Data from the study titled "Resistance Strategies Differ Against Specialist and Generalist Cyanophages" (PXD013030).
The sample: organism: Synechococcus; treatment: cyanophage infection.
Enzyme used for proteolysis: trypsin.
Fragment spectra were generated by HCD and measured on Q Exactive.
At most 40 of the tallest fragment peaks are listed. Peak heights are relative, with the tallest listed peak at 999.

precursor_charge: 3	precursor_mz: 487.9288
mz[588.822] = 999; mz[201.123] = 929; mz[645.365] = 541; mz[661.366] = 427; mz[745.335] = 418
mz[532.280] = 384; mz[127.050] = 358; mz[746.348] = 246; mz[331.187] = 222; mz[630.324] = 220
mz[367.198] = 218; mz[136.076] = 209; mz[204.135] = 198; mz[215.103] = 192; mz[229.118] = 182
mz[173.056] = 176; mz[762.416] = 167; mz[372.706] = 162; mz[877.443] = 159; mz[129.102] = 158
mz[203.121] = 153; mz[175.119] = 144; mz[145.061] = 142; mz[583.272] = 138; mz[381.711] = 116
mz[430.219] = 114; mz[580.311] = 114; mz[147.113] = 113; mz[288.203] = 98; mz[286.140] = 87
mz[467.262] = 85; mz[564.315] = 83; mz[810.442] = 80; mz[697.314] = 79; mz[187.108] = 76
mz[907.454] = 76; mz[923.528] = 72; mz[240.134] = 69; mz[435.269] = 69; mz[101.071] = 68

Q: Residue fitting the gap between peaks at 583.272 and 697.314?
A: The separation is 114.042, consistent with asparagine (N) at residue mass 114.043.

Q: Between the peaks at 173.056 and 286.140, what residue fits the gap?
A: A gap of 113.084 fits leucine or isoleucine (L/I), residue mass 113.084.

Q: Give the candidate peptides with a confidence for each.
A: GDLLRPLNSEYGK, 0.99

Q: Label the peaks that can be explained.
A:
- y_1-18, 129.10
- Imm-Y, 136.08
- a_2, 145.06
- y_1, 147.11
- b_2, 173.06
- y_2-17, 187.11
- int. DL-28, 201.12
- y_2, 204.14
- int. DL, 229.12
- b_3, 286.14
- y_3, 367.20
- y_9(2+), 532.28
- y_10-17(2+), 580.31
- y_5, 583.27
- y_10(2+), 588.82
- y_11(2+), 645.37
- y_6, 697.31
- y_8, 907.45

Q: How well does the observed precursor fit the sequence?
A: Theory gives m/z 487.9281; the error is then +1.5 ppm.

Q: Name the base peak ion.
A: The peak at m/z 588.822 is the ion y_10(2+), which here means the last 10 residues (LRPLNSEYGK), charge 2+.

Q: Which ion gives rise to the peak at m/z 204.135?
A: That's y_2 at m/z 204.135, in other words the last 2 residues (GK), charge 1+.

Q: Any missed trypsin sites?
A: None.